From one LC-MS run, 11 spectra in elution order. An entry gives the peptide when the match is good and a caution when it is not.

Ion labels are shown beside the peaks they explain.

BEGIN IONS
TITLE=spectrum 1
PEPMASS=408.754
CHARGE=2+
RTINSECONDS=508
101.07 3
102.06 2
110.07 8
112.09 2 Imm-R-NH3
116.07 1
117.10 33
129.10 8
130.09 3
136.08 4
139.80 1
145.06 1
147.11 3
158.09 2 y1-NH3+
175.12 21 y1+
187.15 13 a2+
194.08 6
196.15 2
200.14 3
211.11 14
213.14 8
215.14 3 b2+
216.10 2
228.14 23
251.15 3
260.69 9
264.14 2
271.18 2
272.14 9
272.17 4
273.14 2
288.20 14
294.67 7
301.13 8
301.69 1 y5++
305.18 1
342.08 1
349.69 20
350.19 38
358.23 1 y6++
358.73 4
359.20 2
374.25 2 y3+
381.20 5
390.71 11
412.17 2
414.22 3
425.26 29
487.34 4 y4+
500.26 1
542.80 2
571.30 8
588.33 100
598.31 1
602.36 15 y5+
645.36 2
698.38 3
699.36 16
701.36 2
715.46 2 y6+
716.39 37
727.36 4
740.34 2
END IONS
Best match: TLDLAKR - moderate, 75%; another sequence or form - very weak, 25%

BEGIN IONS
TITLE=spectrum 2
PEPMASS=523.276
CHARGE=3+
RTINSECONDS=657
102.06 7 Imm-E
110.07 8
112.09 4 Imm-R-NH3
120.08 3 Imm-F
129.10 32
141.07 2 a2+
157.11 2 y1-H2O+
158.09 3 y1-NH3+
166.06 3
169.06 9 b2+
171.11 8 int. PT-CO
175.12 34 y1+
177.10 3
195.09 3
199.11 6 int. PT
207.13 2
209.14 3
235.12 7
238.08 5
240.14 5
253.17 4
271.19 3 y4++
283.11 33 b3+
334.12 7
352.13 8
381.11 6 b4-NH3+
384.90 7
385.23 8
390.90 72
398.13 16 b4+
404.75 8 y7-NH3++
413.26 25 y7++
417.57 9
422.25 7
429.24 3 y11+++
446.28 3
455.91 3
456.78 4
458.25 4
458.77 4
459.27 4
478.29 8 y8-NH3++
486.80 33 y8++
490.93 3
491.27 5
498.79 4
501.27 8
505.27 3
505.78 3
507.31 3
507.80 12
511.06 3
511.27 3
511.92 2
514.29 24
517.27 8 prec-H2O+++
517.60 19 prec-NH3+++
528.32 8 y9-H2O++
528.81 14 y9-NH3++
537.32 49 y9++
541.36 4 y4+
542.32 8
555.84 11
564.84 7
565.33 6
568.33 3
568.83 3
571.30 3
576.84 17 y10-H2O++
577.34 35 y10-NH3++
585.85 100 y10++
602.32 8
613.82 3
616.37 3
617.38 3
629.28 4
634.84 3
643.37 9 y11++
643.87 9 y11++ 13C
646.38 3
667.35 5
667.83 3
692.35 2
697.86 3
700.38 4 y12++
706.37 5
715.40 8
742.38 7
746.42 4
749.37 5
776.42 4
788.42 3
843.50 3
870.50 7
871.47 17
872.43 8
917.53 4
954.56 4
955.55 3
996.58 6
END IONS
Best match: (-18.01)-EGNDPTFGARPLRR - moderate, 75%; another sequence or form - very weak, 25%

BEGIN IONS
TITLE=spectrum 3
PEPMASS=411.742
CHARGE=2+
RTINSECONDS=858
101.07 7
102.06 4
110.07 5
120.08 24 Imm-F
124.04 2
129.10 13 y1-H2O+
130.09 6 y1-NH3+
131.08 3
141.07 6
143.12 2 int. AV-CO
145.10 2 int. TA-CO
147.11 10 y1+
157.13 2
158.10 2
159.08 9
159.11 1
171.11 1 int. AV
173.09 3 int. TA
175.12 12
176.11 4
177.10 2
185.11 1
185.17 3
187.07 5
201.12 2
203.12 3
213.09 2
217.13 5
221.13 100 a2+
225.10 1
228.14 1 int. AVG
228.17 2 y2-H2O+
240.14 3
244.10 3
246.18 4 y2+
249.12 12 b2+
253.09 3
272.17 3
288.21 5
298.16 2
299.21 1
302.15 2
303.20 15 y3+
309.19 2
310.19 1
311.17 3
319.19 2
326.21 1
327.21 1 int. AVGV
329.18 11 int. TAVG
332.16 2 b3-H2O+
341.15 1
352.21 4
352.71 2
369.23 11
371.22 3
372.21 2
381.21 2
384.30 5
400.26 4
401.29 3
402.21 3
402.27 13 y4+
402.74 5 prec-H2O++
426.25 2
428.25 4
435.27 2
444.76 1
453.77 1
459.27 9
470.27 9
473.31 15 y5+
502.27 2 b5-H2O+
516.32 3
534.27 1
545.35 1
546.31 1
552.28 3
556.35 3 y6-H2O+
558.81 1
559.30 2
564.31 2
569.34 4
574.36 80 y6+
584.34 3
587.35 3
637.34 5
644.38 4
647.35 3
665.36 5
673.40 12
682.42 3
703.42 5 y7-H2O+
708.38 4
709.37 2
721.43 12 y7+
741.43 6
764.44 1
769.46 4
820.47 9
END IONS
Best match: TFTAVGVK - very strong, 99%

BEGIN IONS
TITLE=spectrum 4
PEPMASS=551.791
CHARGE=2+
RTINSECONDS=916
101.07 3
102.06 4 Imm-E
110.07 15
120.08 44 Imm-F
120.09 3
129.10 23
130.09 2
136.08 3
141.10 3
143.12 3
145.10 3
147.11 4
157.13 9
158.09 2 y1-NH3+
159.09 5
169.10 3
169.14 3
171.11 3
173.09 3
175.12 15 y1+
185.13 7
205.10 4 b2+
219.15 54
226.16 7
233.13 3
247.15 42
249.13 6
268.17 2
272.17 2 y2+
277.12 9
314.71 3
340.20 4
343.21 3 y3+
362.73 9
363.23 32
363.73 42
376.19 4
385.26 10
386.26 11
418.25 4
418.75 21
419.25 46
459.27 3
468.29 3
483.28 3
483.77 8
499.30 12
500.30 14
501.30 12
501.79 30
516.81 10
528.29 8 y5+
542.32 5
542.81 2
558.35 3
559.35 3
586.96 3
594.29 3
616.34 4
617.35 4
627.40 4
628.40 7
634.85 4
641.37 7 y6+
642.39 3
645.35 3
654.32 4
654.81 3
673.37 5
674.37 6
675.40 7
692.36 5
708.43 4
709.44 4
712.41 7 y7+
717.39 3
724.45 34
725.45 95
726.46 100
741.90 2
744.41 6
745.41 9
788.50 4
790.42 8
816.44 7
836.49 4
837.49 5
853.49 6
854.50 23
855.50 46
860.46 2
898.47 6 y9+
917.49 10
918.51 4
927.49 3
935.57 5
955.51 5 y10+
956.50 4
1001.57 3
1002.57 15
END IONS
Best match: FGGEALNAAPR - moderate, 80%; another sequence or form - very weak, 20%

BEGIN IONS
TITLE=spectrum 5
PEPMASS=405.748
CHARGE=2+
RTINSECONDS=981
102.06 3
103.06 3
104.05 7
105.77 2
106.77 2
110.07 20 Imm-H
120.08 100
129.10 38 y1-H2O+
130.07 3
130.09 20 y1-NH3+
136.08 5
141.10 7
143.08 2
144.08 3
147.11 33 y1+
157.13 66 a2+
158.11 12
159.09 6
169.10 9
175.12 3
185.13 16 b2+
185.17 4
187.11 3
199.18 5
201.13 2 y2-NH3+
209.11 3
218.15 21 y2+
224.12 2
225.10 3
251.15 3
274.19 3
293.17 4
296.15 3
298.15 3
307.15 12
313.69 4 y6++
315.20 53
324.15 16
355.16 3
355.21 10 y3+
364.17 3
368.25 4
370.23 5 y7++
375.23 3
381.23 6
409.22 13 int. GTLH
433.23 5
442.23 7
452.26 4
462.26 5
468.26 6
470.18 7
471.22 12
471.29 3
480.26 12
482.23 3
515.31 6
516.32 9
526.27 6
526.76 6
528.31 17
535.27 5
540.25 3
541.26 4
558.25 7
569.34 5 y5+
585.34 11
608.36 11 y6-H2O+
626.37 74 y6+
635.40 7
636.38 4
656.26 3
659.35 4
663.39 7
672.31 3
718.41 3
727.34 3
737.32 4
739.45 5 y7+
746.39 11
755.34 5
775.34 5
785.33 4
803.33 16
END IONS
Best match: ALGTLHAK - very strong, 99%

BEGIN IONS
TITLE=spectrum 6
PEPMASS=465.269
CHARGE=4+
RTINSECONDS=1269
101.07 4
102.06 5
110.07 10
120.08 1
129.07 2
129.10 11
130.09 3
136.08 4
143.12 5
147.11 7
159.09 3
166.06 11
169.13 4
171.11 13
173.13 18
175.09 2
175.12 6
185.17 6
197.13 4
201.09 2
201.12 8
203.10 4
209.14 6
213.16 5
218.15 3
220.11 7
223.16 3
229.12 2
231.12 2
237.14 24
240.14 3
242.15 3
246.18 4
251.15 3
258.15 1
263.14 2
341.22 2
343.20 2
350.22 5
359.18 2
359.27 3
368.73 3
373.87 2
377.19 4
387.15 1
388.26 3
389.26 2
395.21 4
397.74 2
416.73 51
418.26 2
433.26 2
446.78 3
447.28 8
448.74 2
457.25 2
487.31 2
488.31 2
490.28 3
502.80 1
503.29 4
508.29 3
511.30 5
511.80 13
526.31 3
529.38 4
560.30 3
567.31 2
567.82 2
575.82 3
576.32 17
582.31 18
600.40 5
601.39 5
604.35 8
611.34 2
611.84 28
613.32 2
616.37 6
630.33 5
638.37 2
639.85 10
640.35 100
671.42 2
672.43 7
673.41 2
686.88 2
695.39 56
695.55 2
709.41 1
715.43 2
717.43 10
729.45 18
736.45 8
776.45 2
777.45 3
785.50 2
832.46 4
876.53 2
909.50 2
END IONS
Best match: not identified

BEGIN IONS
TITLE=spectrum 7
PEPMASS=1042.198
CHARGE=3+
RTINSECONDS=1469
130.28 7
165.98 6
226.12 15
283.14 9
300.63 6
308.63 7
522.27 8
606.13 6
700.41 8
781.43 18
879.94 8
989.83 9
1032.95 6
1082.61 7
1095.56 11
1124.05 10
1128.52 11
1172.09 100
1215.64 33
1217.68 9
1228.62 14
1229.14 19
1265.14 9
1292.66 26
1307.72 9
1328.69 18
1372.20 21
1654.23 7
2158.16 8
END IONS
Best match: unassigned

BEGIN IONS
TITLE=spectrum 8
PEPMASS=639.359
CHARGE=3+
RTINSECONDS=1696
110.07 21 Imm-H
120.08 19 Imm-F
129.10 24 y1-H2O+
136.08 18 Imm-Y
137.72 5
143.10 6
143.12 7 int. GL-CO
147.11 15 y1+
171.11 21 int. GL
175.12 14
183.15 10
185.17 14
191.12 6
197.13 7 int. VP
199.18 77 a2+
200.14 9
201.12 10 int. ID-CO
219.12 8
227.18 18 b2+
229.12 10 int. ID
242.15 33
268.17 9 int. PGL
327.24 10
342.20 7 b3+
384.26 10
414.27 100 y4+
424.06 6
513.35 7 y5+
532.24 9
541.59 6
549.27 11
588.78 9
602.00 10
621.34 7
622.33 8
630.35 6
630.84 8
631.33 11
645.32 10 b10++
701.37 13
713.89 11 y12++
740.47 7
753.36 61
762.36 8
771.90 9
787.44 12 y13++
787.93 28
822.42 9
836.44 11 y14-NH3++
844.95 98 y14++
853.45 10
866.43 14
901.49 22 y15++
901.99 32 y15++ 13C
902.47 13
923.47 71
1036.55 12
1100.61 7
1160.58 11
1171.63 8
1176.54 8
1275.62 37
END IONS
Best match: LIDFTNERYHLVPGLK with an M+1 precursor - very strong, 99%

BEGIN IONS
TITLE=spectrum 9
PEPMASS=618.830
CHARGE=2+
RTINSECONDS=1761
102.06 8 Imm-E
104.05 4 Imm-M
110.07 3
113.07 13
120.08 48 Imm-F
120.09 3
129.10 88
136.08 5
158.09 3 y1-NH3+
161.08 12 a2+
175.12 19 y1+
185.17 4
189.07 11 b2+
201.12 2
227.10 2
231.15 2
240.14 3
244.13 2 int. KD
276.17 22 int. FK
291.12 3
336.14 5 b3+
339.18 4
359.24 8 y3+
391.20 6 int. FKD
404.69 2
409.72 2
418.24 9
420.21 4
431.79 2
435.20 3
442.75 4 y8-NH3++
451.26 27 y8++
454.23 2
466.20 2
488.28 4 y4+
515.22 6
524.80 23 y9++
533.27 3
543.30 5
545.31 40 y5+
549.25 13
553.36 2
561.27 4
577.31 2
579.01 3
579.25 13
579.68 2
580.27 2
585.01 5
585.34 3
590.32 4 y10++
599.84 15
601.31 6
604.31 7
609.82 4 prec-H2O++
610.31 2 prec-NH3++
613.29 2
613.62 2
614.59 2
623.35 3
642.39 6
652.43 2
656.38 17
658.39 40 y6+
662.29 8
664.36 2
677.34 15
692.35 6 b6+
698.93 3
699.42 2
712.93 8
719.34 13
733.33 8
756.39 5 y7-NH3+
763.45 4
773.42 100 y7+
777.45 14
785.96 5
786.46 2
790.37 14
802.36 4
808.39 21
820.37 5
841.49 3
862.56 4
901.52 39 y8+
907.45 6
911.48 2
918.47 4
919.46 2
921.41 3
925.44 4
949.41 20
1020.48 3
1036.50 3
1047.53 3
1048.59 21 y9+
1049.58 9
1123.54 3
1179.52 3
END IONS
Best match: GMFKDIGEALR - very strong, 99%

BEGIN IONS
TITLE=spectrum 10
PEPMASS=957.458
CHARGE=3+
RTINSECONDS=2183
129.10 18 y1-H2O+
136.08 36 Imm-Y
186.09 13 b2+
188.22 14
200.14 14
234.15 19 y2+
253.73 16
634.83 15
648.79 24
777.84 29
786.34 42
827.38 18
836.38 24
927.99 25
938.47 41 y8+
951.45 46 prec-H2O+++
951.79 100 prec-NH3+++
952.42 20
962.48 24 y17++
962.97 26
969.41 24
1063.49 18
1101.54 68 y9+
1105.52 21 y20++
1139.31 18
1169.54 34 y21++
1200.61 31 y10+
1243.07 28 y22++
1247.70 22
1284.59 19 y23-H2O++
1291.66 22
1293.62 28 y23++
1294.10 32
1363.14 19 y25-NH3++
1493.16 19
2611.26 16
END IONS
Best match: QGVTFQNGDPFTAADVVYSFNREASK with a sodium ion in place of a proton (+21.982 Da); the site is not settled - weak, 40%; another sequence or form - weak, 60%

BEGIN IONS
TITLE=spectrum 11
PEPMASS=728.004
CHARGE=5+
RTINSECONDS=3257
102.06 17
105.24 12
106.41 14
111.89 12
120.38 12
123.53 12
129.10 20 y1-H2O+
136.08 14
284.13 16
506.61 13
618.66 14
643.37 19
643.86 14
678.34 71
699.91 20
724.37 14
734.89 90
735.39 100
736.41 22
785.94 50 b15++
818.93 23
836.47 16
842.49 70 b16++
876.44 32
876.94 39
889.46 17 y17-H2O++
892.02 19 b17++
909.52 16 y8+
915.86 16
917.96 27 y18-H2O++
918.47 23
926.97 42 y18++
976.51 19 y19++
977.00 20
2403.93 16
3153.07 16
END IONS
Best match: LVSRITGVPVPDHKAIVGANAFMHASGIHQDGVLK with an M+1 precursor - weak, 55%; another sequence or form - weak, 45%

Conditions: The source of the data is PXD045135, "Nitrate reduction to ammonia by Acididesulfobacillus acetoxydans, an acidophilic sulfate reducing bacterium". Biological source: Acididesulfobacillus acetoxydans. Sample details: strain: DSM 29876; material: cells; medium: anoxic basal medium with glycerol and yeast extract; time: mid-exponential phase; treatment: nitrate as electron acceptor (20 mM nitrate). Cleaved with trypsin. Acquired on Orbitrap Exploris 480 with HCD.